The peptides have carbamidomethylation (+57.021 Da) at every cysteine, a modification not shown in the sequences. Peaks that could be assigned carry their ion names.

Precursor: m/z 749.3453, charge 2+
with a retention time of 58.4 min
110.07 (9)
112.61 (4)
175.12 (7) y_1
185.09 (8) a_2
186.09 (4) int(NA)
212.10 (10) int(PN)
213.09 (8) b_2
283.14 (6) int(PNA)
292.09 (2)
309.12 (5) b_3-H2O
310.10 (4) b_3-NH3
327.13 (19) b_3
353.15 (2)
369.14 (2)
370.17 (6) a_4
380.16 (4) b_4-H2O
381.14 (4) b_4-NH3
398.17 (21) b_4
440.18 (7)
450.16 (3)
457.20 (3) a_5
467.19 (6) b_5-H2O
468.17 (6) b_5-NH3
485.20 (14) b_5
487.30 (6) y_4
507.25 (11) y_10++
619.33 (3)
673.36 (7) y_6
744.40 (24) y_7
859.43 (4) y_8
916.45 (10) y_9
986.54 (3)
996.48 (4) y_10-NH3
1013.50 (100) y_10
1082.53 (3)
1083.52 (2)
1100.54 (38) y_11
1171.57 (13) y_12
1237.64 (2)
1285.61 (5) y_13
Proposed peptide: DPNASPGDAGEQAIR, 90%
Matched intensity: 89%
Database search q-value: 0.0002
Protein: Vinculin (Vcl, Q64727)
Location: 286-300
Observed mass: 1496.676 Da
Stretches of unproven order: D1-P2, G10-E11, Q12-I14

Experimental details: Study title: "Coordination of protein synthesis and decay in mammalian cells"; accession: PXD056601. The sample under study is from Mus musculus. The protein sample was treated with trypsin for digestion. Measured on Orbitrap Exploris 480 (HCD).